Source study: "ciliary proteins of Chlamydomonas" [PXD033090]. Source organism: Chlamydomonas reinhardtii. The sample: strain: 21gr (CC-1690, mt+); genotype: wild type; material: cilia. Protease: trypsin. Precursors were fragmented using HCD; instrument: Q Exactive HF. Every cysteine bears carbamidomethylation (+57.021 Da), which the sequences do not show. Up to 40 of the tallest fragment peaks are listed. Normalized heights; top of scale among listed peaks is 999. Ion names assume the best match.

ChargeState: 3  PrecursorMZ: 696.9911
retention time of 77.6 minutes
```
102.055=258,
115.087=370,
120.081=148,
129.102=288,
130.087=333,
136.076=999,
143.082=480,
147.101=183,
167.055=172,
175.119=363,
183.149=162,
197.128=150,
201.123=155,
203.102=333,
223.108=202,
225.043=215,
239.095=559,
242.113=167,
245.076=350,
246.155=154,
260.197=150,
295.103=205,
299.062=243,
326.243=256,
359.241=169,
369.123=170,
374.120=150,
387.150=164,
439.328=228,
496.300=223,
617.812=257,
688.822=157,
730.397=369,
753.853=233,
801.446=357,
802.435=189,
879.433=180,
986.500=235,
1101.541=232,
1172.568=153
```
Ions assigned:
175.119 → y1
246.155 → y2
359.241 → y3
496.300 → y4
730.397 → y6
801.446 → y7
986.500 → y9
1101.541 → y10
1172.568 → y11
143.082 → b2
387.150 → b4
115.087 → a2
374.120 → int EDE
102.055 → imm. E
120.081 → imm. F
Best match: AAEDEVTNSADNAASFHLAR
Match confidence: very high
Modified residues: none; Chemical formula: C86H133N27O34; Precursor mass error: +0.3 ppm; Explained intensity: 37%; Backbone bonds with an ion: 11 of 19; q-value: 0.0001; Measured neutral mass: 2087.951 Da